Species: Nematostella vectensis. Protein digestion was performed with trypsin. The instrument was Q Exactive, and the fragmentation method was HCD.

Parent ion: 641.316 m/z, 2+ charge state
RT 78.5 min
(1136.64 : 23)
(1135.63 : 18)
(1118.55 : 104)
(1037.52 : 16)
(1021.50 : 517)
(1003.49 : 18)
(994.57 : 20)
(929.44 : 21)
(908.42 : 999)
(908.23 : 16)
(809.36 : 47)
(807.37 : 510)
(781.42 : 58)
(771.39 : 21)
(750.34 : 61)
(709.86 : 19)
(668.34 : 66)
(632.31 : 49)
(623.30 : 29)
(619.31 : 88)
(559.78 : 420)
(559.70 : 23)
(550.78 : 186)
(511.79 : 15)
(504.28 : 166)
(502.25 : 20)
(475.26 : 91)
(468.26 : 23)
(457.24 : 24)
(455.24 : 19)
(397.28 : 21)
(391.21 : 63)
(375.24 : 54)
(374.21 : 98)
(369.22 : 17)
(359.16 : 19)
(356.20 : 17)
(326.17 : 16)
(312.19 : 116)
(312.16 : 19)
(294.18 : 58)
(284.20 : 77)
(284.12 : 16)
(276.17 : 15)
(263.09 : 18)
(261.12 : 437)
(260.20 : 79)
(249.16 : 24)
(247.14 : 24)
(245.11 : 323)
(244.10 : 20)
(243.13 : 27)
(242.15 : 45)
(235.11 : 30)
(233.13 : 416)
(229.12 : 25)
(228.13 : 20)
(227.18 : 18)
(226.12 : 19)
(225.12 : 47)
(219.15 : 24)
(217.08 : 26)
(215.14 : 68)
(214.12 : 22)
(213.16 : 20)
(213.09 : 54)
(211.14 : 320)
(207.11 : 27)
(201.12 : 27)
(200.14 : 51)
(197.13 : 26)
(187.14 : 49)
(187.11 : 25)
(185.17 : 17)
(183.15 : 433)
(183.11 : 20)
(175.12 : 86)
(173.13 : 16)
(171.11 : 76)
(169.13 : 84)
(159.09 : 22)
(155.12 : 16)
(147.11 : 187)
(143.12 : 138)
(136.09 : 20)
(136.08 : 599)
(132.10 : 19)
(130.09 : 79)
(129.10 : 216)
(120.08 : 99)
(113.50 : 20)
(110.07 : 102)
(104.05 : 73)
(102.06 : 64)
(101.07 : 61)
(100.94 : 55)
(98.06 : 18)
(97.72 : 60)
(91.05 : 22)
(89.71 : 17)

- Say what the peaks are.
  102.06  imm. E
104.05  imm. M
136.08  imm. Y
173.13  internal VT-CO
175.12  y1
183.11  internal VT-H2O
183.15  internal PL-CO
187.14  internal LT-CO
197.13  internal LT-H2O
201.12  internal VT
211.14  internal PL
215.14  internal LT
229.12  internal EV
233.13  a2
261.12  b2
276.17  y2
294.18  internal PLT-H2O
312.19  internal PLT
356.20  b3-H2O
369.22  internal PLTG
374.21  b3
375.24  y3
457.24  b4-H2O
475.26  b4
502.25  y9-H2O++
504.28  y4
550.78  y10-H2O++
559.78  y10++
619.31  y5
632.31  parent-H2O++
750.34  y6
807.37  y7
908.42  y8
1003.49  y9-H2O
1021.50  y9
1118.55  y10

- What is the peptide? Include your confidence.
  YPLTGMDEVTR (confidence 0.99)

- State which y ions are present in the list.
  y1, y2, y3, y4, y5, y6, y7, y8, y9 and y10.

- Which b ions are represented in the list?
  b2, b3 and b4.

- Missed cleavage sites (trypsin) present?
  No.